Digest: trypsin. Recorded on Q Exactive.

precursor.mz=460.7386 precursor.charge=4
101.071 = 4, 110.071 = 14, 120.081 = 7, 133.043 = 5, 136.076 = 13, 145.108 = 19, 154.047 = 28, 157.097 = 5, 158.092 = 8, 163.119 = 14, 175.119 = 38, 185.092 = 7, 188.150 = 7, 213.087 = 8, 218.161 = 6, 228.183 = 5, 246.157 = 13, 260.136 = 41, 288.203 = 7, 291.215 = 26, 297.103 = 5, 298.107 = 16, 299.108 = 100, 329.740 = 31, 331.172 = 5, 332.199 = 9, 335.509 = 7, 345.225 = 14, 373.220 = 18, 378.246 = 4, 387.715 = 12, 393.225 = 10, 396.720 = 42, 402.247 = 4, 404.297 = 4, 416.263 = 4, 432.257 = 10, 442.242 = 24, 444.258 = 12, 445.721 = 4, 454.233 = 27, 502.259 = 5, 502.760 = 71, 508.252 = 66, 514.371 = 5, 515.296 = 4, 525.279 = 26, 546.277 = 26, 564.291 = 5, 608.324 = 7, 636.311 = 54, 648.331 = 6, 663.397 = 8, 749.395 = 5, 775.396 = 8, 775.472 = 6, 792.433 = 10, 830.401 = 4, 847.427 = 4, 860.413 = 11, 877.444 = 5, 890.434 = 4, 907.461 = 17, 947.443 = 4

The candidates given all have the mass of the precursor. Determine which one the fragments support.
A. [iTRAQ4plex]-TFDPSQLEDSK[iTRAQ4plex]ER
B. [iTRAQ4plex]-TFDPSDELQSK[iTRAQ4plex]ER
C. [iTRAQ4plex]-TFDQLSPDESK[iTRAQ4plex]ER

C, [iTRAQ4plex]-TFDQLSPDESK[iTRAQ4plex]ER. Matched b and y ions per candidate: 8 for A, 6 for B and 15 for C.

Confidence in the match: 0.99
Annotated peaks: 175.119 y1; 663.397 y4; 332.199 y4 2+; 792.433 y5; 396.720 y5 2+; 907.461 y6; 454.233 y6 2+; 502.760 y7 2+; 335.509 y7 3+; 546.277 y8 2+; 246.157 b1; 393.225 b2; 508.252 b3; 636.311 b4; 749.395 b5; 158.092 y1-NH3; 387.715 y5-H2O 2+; 890.434 y6-NH3; 445.721 y6-NH3 2+; 218.161 a1; 157.097 int. SP-CO; 185.092 int. SP; 213.087 int. PD; 402.247 int. K[iTRAQ4plex]E; 830.401 int. PDESK[iTRAQ4plex]E; 101.071 immonium Q; 120.081 immonium F; 145.108 tag ion